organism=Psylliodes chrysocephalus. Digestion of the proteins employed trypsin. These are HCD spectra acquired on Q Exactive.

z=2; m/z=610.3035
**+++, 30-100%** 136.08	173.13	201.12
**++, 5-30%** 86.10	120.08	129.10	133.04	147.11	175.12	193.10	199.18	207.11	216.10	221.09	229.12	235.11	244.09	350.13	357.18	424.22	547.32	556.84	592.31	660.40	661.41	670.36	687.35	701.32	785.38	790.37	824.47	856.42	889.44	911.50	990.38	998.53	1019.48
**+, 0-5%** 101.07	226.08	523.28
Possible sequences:
- TVYADFVNYK (prob. 99%)
PTMs: none; Monoisotopic mass: 1218.5921 Da; Share of listed intensity explained: 56%; Backbone bonds with an ion: 7 of 9; Source protein: Peptidase C1A papain C-terminal domain-containing protein (PSYICH_LOCUS7939, A0A9P0G9G2); Protein positions: 257-266; Species: Psylliodes chrysocephalus; Observed mass: 1218.592 Da; Peptide ends: one end was not made by the enzyme; Order taken from the database: T1-V2, N8-Y9
What each peak is: 147.11 (y1 +K), 424.22 (y3 +NY), 523.28 (y4 +V), 670.36 (y5 +F), 785.38 (y6 +D), 856.42 (y7 +A), 1019.48 (y8 +Y), 201.12 (b2 +TV), 129.10 (y1-H2O), 173.13 (a2), 207.11 (int. YA-CO), 235.11 (int. YA), 350.13 (int. YAD), 120.08 (immonium F), 136.08 (immonium Y)